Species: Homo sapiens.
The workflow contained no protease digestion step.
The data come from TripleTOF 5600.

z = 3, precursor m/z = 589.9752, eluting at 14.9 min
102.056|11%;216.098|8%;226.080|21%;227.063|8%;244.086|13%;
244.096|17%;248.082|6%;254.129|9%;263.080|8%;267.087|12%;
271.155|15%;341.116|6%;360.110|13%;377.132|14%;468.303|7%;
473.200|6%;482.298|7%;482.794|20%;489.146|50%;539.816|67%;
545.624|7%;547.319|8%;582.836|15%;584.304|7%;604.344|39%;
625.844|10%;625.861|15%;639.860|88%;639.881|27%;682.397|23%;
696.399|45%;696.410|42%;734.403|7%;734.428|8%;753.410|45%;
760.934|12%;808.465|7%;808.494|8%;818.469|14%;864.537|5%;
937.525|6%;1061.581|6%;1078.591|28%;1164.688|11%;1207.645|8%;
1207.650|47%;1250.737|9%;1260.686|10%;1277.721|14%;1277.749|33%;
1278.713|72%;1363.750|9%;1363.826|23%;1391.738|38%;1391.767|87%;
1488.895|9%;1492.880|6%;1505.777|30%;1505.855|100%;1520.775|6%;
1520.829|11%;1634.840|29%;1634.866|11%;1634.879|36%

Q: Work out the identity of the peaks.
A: {"263.080": "y2", "377.132": "y3", "271.155": "b2", "864.537": "b7", "482.298": "b8++", "1078.591": "b9", "539.816": "b9++", "1207.650": "b10", "604.344": "b10++", "1278.713": "b11", "639.860": "b11++", "1391.767": "b12", "696.399": "b12++", "1505.855": "b13", "753.410": "b13++", "1634.866": "b14", "360.110": "y3-NH3", "473.200": "y4-NH3", "254.129": "b2-NH3", "734.403": "b6-NH3", "1061.581": "b9-NH3", "1260.686": "b11-H2O", "584.304": "precursor-NH3+++", "216.098": "int. NE-CO", "226.080": "int. NE-H2O", "244.096": "int. NE", "102.056": "E immonium"}

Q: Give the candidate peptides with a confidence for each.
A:
1. NRPNRLIVDEAINED [0.99]

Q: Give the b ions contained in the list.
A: b2, b7, b8, b9, b10, b11, b12, b13 and b14.